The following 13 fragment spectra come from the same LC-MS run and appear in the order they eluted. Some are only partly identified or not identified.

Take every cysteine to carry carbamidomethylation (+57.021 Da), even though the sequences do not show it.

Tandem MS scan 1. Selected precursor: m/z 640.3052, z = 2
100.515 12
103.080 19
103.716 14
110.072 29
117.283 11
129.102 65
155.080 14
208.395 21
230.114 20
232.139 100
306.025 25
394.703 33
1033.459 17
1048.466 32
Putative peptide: TQFDEGRVDGR
Reliability: 90%
Ions assigned: 230.114 = b2, 232.139 = y2, 394.703 = y7 2+, 1033.459 = y9-NH3, 1048.466 = b9

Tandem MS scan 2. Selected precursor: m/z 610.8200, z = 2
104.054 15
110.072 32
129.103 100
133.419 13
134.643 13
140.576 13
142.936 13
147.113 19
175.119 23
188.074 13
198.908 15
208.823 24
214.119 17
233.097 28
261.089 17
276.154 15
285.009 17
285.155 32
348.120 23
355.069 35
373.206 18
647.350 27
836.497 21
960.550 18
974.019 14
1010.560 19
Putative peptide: MESILSKEQR
Reliability: 90%
Ions assigned: 104.054 = imm. M, 175.119 = y1, 233.097 = a2, 261.089 = b2, 348.120 = b3, 647.350 = y5, 960.550 = y8

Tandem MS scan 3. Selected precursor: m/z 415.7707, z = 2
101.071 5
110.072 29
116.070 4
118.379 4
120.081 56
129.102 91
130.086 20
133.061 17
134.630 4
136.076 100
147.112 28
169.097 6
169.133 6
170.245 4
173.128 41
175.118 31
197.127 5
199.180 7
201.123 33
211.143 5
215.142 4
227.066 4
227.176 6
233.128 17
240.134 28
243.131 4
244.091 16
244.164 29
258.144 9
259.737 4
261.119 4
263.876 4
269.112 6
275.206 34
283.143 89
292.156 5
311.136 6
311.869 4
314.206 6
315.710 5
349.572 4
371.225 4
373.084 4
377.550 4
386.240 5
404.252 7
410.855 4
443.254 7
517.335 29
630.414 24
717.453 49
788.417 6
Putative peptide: LSLLEKK
Reliability: 99%
Ions assigned: 129.102 = y1-H2O, 130.086 = y1-NH3, 147.112 = y1, 173.128 = a2, 201.123 = b2, 275.206 = y2, 314.206 = b3, 315.710 = y5 2+, 371.225 = int. LEK, 386.240 = y3-H2O, 404.252 = y3, 517.335 = y4, 630.414 = y5, 717.453 = y6

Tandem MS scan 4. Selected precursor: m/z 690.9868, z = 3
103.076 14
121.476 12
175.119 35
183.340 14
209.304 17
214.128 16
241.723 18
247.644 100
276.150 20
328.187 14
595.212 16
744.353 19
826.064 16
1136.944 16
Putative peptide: GRQVSSECQGEMLDYRR
Reliability: 90%
Ions assigned: 175.119 = y1, 214.128 = b2, 247.644 = y3 2+, 744.353 = b7

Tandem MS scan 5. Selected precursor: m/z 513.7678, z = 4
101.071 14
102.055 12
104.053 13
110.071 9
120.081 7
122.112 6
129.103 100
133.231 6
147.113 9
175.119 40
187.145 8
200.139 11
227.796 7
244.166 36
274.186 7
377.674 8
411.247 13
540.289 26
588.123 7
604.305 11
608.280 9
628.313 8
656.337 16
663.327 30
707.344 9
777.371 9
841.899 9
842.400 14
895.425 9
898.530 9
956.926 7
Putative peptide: GALKEEVASRDQEVEHVR
Reliability: 90%
Ions assigned: 101.071 = a2, 102.055 = imm. E, 110.071 = imm. H, 175.119 = y1, 274.186 = y2, 411.247 = y3, 540.289 = y4, 604.305 = y15 3+, 663.327 = y11 2+, 707.344 = b13 2+, 841.899 = y14 2+, 842.400 = y14 2+ iso1

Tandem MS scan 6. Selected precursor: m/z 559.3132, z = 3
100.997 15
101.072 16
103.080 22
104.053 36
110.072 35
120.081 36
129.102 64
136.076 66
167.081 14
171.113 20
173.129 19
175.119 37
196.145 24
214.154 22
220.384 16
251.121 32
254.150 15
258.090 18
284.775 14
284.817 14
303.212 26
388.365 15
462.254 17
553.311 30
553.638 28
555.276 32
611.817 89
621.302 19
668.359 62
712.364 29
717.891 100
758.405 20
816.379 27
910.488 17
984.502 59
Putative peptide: QLVLLHREEGAGPTR
Reliability: 90%
Ions assigned: 101.072 = a1, 110.072 = imm. H, 175.119 = y1, 214.154 = a2, 553.311 = precursor-H2O 3+, 553.638 = precursor-NH3 3+, 555.276 = y10 2+, 611.817 = y11 2+, 668.359 = y12 2+, 717.891 = y13 2+, 816.379 = y8

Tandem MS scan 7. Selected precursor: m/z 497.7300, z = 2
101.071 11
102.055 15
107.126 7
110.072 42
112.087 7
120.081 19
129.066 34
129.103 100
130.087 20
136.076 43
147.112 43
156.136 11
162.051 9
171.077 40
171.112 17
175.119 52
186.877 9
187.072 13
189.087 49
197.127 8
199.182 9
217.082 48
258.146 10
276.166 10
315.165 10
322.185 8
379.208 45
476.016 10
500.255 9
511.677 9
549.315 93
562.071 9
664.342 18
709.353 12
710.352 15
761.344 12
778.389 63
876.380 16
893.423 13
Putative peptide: TDNDGLGFR
Reliability: 90%
Ions assigned: 112.087 = imm. R-NH3, 120.081 = imm. F, 171.112 = int. GL, 175.119 = y1, 189.087 = a2, 217.082 = b2, 322.185 = y2, 379.208 = y3, 549.315 = y5, 664.342 = y6, 778.389 = y7, 876.380 = y8-NH3, 893.423 = y8

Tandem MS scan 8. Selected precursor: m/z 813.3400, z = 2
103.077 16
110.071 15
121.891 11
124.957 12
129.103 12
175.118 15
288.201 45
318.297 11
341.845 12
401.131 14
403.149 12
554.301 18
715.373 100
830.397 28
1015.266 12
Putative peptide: ESDSMM[+15.9949]VDPTNDIR
Reliability: 65%
Next best: ESDSM[+15.9949]MVDPTNDIR (20%)
Ions assigned (top candidate): 175.118 = y1, 288.201 = y2, 401.131 = b4-H2O, 715.373 = y6, 830.397 = y7

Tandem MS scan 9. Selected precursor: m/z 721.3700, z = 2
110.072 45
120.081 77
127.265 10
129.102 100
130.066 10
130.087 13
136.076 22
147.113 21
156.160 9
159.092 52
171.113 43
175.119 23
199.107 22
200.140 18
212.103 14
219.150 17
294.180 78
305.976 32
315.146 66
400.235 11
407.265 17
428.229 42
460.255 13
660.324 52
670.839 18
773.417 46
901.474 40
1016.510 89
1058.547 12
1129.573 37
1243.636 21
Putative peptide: TPNIDQLAEEGVR
Reliability: 99%
Ions assigned: 171.113 = a2, 175.119 = y1, 199.107 = b2, 460.255 = y4, 660.324 = y6, 670.839 = y12 2+, 773.417 = y7, 901.474 = y8, 1016.510 = y9, 1129.573 = y10, 1243.636 = y11

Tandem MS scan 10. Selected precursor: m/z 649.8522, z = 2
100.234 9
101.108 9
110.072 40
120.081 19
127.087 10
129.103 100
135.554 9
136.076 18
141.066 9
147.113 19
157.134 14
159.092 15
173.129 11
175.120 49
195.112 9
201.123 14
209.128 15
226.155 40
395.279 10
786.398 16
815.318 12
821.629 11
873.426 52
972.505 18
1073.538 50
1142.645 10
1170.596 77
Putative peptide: KPTVSVFSMFR
Reliability: 99%
Ions assigned: 101.108 = a1, 120.081 = imm. F, 173.129 = int. TV-CO, 175.120 = y1, 201.123 = int. TV, 209.128 = b2-NH3, 226.155 = b2, 786.398 = y6, 873.426 = y7, 972.505 = y8, 1073.538 = y9, 1170.596 = y10

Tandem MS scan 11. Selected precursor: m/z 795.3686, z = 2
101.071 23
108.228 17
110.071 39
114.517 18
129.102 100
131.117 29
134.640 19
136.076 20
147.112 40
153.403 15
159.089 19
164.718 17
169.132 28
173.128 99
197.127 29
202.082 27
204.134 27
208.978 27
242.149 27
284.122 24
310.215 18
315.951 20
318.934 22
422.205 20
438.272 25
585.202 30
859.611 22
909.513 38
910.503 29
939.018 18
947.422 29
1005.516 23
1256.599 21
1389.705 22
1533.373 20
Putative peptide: NSDMHLLDLESMGK
Reliability: 90%
Ions assigned: 110.071 = imm. H, 129.102 = y1-H2O, 147.112 = y1, 202.082 = b2, 204.134 = y2, 422.205 = y4, 585.202 = b5, 1005.516 = y9, 1256.599 = y11-NH3

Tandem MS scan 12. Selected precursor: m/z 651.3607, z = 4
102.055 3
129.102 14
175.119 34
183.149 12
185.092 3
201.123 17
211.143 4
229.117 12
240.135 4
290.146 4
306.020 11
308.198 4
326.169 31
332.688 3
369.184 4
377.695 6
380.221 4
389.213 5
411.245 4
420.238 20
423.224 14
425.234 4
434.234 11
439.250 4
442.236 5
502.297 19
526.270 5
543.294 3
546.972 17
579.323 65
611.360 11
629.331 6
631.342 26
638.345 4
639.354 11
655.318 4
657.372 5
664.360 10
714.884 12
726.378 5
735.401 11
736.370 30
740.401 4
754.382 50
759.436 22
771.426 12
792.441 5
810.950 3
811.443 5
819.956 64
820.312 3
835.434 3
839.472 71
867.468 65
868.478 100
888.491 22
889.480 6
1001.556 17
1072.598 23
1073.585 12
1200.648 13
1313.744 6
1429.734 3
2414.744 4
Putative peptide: VEGRPGASLPPLDLQALEKELVDR
Reliability: 99%
Ions assigned: 102.055 = imm. E, 175.119 = y1, 183.149 = int. LP-CO, 201.123 = a2, 211.143 = int. LP, 229.117 = b2, 290.146 = y2, 308.198 = int. LPP, 326.169 = int. PLD, 369.184 = b8-NH3 2+, 377.695 = b8 2+, 380.221 = y6 2+, 389.213 = y3, 423.224 = int. PPLD, 425.234 = b9-H2O 2+, 434.234 = b9 2+, 442.236 = b4, 502.297 = y4, 546.972 = y14 3+, 579.323 = y15 3+, 631.342 = y5, 638.345 = int. PLDLQA, 657.372 = y11 2+, 664.360 = int. PPLDLQ, 714.884 = y12 2+, 736.370 = b8-H2O, 754.382 = b8, 759.436 = y6, 771.426 = y13 2+, 810.950 = y14-H2O 2+, 811.443 = y14-NH3 2+, 819.956 = y14 2+, 839.472 = a9, 867.468 = b9, 868.478 = y15 2+, 1001.556 = y8, 1072.598 = y9, 1200.648 = y10, 1313.744 = y11

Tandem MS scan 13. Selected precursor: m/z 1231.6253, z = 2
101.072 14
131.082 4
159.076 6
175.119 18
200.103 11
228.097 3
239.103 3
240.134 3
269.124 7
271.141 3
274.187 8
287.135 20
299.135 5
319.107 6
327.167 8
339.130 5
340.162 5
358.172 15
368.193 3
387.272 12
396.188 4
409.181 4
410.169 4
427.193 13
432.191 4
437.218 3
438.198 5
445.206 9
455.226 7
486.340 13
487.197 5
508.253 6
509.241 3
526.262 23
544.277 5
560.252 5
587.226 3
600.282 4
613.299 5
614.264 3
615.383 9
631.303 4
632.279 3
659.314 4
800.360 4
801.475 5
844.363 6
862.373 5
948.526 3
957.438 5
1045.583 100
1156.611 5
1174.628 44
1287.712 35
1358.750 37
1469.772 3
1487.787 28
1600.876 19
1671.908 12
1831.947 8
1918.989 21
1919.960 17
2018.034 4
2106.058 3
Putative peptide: SAQASVSCALEALEPFWEVLVR
Reliability: 99%
Ions assigned: 101.072 = imm. Q, 131.082 = a2, 159.076 = b2, 175.119 = y1, 200.103 = int. AQ, 269.124 = b3-H2O, 271.141 = int. AQA, 274.187 = y2, 287.135 = b3, 319.107 = int. SCA, 340.162 = b4-H2O, 358.172 = b4, 387.272 = y3, 427.193 = b5-H2O, 432.191 = int. SCAL, 445.206 = b5, 486.340 = y4, 526.262 = b6-H2O, 544.277 = b6, 560.252 = int. EPFW, 613.299 = b7-H2O, 615.383 = y5, 631.303 = b7, 844.363 = b9-H2O, 862.373 = b9, 948.526 = y7, 957.438 = b10-H2O, 1045.583 = y8, 1156.611 = y9-H2O, 1174.628 = y9, 1287.712 = y10, 1358.750 = y11, 1469.772 = y12-H2O, 1487.787 = y12, 1600.876 = y13, 1671.908 = y14, 1831.947 = y15, 1918.989 = y16, 2018.034 = y17

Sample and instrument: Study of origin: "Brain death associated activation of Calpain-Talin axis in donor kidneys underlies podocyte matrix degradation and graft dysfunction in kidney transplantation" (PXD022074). The sample under study is from Homo sapiens. The digestion used trypsin. The mass spectrometer used for acquisition was Q Exactive HF.